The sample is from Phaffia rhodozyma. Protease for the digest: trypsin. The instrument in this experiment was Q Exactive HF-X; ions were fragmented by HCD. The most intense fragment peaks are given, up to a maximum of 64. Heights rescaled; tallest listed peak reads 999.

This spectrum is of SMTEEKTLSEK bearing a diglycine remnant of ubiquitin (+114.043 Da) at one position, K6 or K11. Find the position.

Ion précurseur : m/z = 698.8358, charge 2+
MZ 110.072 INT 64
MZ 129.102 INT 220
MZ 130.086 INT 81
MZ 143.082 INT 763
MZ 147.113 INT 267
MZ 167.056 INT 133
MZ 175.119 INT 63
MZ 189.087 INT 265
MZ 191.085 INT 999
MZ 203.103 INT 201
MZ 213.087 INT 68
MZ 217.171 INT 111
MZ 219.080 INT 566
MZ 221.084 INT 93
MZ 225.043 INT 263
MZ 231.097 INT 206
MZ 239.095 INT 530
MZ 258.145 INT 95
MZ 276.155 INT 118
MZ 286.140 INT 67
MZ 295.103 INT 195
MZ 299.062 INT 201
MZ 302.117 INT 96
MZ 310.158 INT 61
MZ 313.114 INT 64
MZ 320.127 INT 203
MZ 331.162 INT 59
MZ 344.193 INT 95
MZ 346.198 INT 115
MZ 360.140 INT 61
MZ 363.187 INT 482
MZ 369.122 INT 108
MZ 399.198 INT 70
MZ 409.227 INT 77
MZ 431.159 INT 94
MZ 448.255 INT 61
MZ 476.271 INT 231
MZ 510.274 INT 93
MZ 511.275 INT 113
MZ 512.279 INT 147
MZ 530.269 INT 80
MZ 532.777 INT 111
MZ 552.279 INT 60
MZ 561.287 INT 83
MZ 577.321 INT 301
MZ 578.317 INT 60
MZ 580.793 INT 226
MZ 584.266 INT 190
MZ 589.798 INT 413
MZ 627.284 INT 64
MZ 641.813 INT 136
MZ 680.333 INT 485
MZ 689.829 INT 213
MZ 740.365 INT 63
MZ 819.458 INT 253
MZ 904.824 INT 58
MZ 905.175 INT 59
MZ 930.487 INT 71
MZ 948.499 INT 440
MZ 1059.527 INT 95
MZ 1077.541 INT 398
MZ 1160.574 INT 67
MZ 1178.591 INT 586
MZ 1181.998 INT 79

The site that agrees with y1 at 147.113, y3 at 363.187 and y5 at 577.321 is K6 and not K11. It is on K6, making the peptide SMTEEK[GG]TLSEK.

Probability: 99%
Fragment ions: 129.10: y1-H2O, 130.09: y1-NH3, 147.11: y1, 191.09: a2, 203.10: int TE-CO, 213.09: int TE-H2O, 219.08: b2, 231.10: int TE, 258.15: y2-H2O, 276.16: y2, 302.12: b3-H2O, 320.13: b3, 344.19: int K[GG]T, 360.14: int TEE, 363.19: y3, 431.16: b4-H2O, 476.27: y4, 530.27: y8-H2O++, 577.32: y5, 580.79: y9-H2O++, 589.80: y9++, 689.83: p-H2O++, 819.46: y6, 930.49: y7-H2O, 948.50: y7, 1059.53: y8-H2O, 1077.54: y8, 1160.57: y9-H2O, 1178.59: y9